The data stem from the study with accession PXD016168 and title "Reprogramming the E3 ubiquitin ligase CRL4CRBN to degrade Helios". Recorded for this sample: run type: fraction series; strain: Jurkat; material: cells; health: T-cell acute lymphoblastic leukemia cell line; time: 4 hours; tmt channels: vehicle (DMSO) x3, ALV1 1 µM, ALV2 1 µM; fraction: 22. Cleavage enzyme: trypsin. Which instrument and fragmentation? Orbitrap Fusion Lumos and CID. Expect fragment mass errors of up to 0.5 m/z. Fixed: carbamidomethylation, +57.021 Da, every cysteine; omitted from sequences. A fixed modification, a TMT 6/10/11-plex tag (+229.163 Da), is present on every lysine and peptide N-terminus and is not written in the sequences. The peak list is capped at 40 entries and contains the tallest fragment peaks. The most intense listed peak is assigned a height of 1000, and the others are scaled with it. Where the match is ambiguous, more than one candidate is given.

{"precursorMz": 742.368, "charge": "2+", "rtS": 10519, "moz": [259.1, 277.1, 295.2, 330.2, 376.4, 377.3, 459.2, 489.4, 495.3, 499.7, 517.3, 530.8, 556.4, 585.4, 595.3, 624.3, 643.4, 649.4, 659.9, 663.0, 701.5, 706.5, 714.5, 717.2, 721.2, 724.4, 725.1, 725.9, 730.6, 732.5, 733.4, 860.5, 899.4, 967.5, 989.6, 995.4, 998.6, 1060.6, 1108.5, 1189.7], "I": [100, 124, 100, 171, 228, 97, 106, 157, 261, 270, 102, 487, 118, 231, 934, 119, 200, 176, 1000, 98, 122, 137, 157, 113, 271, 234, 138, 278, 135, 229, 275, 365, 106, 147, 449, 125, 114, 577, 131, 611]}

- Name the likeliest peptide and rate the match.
  QNLFQEAEEF, probability 99%

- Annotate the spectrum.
  m/z 295.2: y2
m/z 495.3: y4
m/z 624.3: y5
m/z 899.4: y7
m/z 585.4: b3
m/z 732.5: b4
m/z 860.5: b5
m/z 989.6: b6
m/z 1060.6: b7
m/z 1189.7: b8
m/z 277.1: y2-H2O
m/z 1108.5: y9-H2O
m/z 714.5: b4-H2O
m/z 330.2: a1
m/z 733.4: precursor-H2O 2+

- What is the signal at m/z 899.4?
  Ion y7 is the peak at m/z 899.4: the last 7 residues (FQEAEEF), charge 1+.

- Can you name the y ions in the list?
  y2, y4, y5 and y7.

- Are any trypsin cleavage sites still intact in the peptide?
  Zero missed sites.